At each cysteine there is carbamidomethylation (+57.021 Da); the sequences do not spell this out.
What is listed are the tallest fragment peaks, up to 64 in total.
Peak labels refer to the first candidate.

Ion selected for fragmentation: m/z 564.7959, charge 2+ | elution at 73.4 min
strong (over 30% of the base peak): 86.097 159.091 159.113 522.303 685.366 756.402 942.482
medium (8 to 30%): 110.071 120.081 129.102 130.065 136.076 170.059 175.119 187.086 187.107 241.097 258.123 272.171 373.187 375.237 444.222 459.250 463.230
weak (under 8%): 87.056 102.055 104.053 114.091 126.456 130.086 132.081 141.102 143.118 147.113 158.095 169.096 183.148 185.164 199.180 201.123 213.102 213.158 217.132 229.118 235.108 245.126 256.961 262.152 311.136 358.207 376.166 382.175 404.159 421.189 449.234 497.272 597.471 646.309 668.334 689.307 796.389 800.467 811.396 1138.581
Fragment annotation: 756.402: y6, 159.113: a2, 159.091: imm(W), 685.366: y5, 942.482: y7, 522.303: y4, 86.097: imm(L/I), 187.107: b2, 258.123: int WA, 375.237: y3, 175.119: y1, 373.187: b3, 444.222: b4, 120.081: imm(F), 136.076: imm(Y), 463.230: y7-NH3^2+, 262.152: y2, 245.126: y2-NH3, 201.123: int LS, 358.207: y3-NH3, 235.108: int AY, 382.175: int AYF, 668.334: y5-NH3, 421.189: int WAY, 311.136: int YF, 169.096: b2-H2O
Leading candidate: SVWAYFLSR
Estimated confidence: very strong
Modifications: none
Calculated monoisotopic mass: 1127.5764 Da
Bond coverage: 7 of 8
Protein match: Myotubularin phosphatase domain-containing protein (SMACR_01920, A0A8S8ZGL7)
Precursor neutral mass: 1127.577 Da
Order not shown by the fragments: S1-V2

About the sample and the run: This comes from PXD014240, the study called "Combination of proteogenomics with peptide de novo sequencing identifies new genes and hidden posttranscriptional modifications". organism=Sordaria macrospora. Sample details: strain: R19027 (wild type); genotype: wild type; genome: PRJNA391581; material: mycelium; time: 7 days; medium: BMM liquid medium; method: trypsin digestion, pH 8. Peptides were produced with trypsin as the protease.